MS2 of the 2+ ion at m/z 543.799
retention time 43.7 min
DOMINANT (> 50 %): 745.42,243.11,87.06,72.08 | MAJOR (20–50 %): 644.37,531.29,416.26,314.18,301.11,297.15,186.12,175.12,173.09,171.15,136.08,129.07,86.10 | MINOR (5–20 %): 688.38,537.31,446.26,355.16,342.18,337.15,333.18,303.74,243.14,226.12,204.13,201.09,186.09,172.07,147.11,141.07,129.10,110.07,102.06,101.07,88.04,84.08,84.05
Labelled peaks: 175.12 = y1; 416.26 = y3; 531.29 = y4; 644.37 = y5; 745.42 = y6; 129.07 = b2; 243.11 = b3; 342.18 = b4; 101.07 = a2; 314.18 = a4; 172.07 = internal GN; 72.08 = imm V; 84.05 = imm Q-NH3; 86.10 = imm L/I; 87.06 = imm N; 88.04 = imm D
Candidates: {"AGNVTLDQIR": "firm, 99%"}
Elemental formula: C45H79N15O16
Matched intensity: 63%
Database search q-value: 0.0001
Source protein: Large ribosomal subunit protein uL11 (rplK, A0A3F3H0T5)
Protein's organism: Fructobacillus tropaeoli

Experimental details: In terms of species, the sample is from Fructobacillus tropaeoli. Sample details: strain: CRL 2034; material: cell-free extract; medium: MRSf; time: 24 h growth; extract: size-exclusion chromatography selenium peak fraction, trypsin digest. The sample was digested using trypsin. Acquisition details: instrument Q Exactive HF, fragmentation HCD.